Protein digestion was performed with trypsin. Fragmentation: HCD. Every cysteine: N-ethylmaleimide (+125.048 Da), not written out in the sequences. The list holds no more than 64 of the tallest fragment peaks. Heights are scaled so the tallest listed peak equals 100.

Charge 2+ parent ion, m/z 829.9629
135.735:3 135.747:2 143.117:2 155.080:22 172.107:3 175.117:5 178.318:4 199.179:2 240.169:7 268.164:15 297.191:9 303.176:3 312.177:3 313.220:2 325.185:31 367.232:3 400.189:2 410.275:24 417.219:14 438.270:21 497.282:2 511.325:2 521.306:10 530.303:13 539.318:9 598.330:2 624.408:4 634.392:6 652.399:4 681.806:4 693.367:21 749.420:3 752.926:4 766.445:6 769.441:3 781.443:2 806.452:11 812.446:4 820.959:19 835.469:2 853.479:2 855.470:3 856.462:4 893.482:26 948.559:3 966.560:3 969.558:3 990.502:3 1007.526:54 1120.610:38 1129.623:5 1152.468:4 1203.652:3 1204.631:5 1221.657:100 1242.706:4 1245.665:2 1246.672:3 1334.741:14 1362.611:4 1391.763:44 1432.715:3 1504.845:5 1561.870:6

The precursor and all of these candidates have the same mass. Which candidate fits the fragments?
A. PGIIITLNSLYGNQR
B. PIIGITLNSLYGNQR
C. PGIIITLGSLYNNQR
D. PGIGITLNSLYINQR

Option D, PGIGITLNSLYINQR.

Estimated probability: 99%
Fragment annotation:
b_2 155.080
y_1 175.117
a_3 240.169
b_3 268.164
a_4 297.191
y_2 303.176
b_4 325.185
y_3-NH3 400.189
a_5 410.275
y_3 417.219
b_5 438.270
a_6 511.325
b_6-H2O 521.306
y_4 530.303
b_6 539.318
a_7 624.408
b_7-H2O 634.392
b_7 652.399
y_5 693.367
b_8-NH3 749.420
y_13++ 752.926
b_8 766.445
y_14++ 781.443
y_6 806.452
parent-H2O++ 820.959
b_9-H2O 835.469
b_9 853.479
y_7 893.482
b_10 966.560
y_8-NH3 990.502
y_8 1007.526
y_9 1120.610
b_11 1129.623
y_10-H2O 1203.652
y_10-NH3 1204.631
y_10 1221.657
b_12 1242.706
y_11 1334.741
y_12 1391.763
y_13 1504.845
y_14 1561.870